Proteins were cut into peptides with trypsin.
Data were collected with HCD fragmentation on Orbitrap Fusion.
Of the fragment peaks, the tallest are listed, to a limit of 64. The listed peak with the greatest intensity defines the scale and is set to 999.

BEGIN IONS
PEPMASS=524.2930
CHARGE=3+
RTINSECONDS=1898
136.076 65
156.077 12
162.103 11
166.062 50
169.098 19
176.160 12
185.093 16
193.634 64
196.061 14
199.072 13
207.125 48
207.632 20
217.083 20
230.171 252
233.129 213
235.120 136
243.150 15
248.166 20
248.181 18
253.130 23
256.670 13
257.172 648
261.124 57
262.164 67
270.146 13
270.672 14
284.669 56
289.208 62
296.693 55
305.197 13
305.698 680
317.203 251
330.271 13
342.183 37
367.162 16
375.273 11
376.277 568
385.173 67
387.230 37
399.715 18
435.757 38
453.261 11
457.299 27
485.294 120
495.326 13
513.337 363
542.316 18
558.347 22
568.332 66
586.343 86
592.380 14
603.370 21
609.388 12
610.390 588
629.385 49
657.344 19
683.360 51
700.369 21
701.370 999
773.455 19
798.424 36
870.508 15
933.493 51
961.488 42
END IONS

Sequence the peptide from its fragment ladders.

The precursor's neutral mass is 1569.857 Da, given m/z 524.2930 and charge 3+.

y ladder (C-terminus first), start = water + proton (19.018):
y1 376.277: +357.259 = K(+229.16)
y2 513.337: +137.060 = H
y3 610.390: +97.053 = P
y4 773.455: +163.065 = Y
y5 870.508: +97.053 = P
Subtract the last y ion from the whole peptide (MH+): 700.36 = residues not identified by this step

Start at 1.007 (a proton) and follow the b series from the N-terminus:
b1 317.203: +316.196 = S with the terminal +229.16
b3 485.294: +168.091 = a gap, perhaps A + P
b4 586.343: +101.049 = T
b5 701.370: +115.027 = D
b6 798.424: +97.054 = P
b7 961.488: +163.064 = Y
Subtract the last b ion from the whole peptide (MH+, less water): 591.37 = residues not identified by this step

Together the steps give [TMT6plex]-S[168.091 Da]TDPYPHK[TMT6plex], with each open stretch written as its mass.

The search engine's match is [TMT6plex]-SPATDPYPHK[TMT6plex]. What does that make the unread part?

- PA: calculated 168.090, observed 168.091
Peptide mass: 1569.856 Da (calculated).

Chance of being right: 0.99
Peak labels: b5 (701.370), y3++ (305.698), y2++ (257.172), y3 (610.390), y1 (376.277), y2 (513.337), intact tag (230.171), b1 (317.203), int. PY-CO (233.129), int. PH (235.120), b3 (485.294), b4 (586.343), int. PATD (385.173), b4-H2O (568.332), imm Y (136.076), a1 (289.208), int. PY (261.124), b5-H2O (683.360), a7 (933.493), int. PH-CO (207.125), b7 (961.488), y5++ (435.757), y4++ (387.230), b6 (798.424), a3 (457.299), a4 (558.347), int. TD (217.083), y4 (773.455), int. PA (169.098), y5 (870.508), y3-H2O (592.380), int. TD-H2O (199.072), int. PAT (270.146), y2-H2O (495.326)